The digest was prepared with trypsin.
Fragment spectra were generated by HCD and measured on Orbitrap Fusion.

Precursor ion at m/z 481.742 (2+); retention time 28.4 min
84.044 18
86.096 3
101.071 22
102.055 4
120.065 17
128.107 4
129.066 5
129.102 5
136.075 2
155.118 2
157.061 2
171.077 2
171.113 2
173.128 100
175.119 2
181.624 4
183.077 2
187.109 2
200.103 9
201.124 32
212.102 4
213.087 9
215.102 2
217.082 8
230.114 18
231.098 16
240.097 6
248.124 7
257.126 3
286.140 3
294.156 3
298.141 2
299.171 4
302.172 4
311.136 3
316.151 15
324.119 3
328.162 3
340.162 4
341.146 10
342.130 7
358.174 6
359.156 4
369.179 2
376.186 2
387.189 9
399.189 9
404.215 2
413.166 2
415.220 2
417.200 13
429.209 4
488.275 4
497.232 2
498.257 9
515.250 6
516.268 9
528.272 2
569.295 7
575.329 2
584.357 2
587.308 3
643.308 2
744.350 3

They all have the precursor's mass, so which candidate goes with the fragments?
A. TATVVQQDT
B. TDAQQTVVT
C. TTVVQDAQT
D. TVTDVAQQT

Best fit: D

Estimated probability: 99%
Assigned peaks: 84.044 = Q-NH3 immonium | 101.071 = Q immonium | 102.055 = y_1-H2O | 120.065 = y_1 | 171.113 = internal VA | 173.128 = a_2 | 187.109 = internal DV-CO | 200.103 = internal AQ | 201.124 = b_2 | 215.102 = internal DV | 217.082 = internal TD | 230.114 = y_2-H2O | 231.098 = y_2-NH3 | 248.124 = y_2 | 257.126 = internal QQ | 286.140 = internal DVA | 298.141 = internal VTD-H2O | 299.171 = internal VAQ | 302.172 = b_3 | 316.151 = internal VTD | 328.162 = internal AQQ | 358.174 = y_3-H2O | 359.156 = y_3-NH3 | 376.186 = y_3 | 387.189 = internal TDVA | 399.189 = b_4-H2O | 415.220 = internal VTDV | 417.200 = b_4 | 429.209 = y_4-H2O | 488.275 = a_5 | 498.257 = b_5-H2O | 516.268 = b_5 | 528.272 = y_5-H2O | 569.295 = b_6-H2O | 587.308 = b_6 | 643.308 = y_6-H2O | 744.350 = y_7-H2O